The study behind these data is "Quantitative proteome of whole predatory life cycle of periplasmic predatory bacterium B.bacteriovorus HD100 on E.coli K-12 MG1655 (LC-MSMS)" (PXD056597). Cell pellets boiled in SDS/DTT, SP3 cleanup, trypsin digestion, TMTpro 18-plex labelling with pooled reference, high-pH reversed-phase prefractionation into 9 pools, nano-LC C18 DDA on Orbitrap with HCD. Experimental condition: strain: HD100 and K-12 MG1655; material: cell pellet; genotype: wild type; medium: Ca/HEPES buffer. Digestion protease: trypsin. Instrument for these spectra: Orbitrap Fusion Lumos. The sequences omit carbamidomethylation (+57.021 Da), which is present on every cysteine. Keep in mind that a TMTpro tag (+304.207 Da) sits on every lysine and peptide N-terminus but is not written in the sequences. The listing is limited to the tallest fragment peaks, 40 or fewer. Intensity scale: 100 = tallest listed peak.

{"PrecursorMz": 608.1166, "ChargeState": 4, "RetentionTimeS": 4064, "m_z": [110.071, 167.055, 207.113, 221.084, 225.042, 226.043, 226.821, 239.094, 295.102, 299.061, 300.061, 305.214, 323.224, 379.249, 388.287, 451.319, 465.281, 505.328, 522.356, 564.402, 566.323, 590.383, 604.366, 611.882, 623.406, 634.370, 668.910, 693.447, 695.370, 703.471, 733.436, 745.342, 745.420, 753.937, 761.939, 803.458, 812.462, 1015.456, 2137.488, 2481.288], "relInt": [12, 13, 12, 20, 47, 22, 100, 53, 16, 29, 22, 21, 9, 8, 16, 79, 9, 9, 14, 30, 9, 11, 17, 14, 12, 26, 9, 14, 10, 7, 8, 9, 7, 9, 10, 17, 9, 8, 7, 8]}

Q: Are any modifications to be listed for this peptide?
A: Modifications to report: none.

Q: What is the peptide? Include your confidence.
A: SLEVGKNGETLELK
Reliability: very high, 99%

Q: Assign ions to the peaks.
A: y(1) (451.319) | y(2) (564.402) | y(3) (693.447) | b(2) (505.328) | b(3) (634.370) | b(4) (733.436) | b(6)²⁺ (611.882) | b(7)²⁺ (668.910) | b(9)²⁺ (761.939) | b(10)²⁺ (812.462) | b(10)-H2O²⁺ (803.458) | tag ion (305.214)

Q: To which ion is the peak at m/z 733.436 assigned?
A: Peak m/z 733.436 -> b(4): the first 4 residues (SLEV), charge 1+.